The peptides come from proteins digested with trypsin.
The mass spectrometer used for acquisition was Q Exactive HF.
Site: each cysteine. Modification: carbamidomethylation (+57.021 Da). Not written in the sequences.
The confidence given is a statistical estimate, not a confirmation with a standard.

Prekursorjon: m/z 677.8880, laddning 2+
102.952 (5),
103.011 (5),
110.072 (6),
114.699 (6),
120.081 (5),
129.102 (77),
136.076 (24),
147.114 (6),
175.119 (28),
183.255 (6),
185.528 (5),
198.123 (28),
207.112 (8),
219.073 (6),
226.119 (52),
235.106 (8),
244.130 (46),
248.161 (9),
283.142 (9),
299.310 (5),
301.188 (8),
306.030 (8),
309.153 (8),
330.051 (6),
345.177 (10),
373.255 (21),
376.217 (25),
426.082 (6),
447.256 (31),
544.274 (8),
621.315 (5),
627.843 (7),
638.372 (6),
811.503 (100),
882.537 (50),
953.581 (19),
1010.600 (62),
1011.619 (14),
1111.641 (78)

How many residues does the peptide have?
A total of 13 residues.

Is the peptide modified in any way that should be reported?
Yes, namely deamidation on N1.

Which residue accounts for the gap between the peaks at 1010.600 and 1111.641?
That is a gap of 101.041, so it matches threonine (T) (residue mass 101.048).

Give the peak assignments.
y(1) (175.119), b(2)-18 (226.119), b(2) (244.130), b(3) (345.177), y(3) (373.255), b(6) (544.274), y(7) (811.503), y(8) (882.537), y(9) (953.581), y(10) (1010.600), y(11) (1111.641)

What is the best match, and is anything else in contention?
N[+0.9840]KTGAAPIIDVVR [highly likely, 95%]

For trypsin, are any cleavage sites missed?
1, after K2.

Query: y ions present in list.
y1, y3, y7, y8, y9, y10 and y11.